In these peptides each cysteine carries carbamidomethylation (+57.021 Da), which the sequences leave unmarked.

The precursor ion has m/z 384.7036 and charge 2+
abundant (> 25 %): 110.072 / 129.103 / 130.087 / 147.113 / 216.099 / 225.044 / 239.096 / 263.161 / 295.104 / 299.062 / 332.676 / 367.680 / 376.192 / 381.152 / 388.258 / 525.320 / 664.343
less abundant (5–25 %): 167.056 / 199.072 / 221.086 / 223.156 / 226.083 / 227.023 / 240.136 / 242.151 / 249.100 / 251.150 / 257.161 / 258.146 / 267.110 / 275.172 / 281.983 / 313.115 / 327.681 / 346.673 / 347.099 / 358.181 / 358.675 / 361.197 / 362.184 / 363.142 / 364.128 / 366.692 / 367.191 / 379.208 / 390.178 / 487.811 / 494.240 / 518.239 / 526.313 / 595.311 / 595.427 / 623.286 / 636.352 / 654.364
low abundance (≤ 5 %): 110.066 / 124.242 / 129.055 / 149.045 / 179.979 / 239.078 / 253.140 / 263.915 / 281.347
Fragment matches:
147.113,y1 +K
275.172,y2 +Q
388.258,y3 +L
525.320,y4 +H
263.161,y4^2
654.364,y5 +E
327.681,y5^2
381.152,b3 +NEH
494.240,b4 +L
129.103,y1-H2O
130.087,y1-NH3
257.161,y2-H2O
258.146,y2-NH3
636.352,y5-H2O
226.083,b2-H2O
363.142,b3-H2O
364.128,b3-NH3
216.099,a2
376.192,precursor-NH3^2
379.208,int HLQ
110.072,imm H
Assignment: NEHLQK, probability 0.99
Calculated mass: 767.3926 Da; Mass error: +0.1 ppm; Explained intensity: 46%; Bonds covered: 5 of 5

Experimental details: Source organism: Homo sapiens. The protein sample was treated with trypsin for digestion. Fragmentation used: HCD.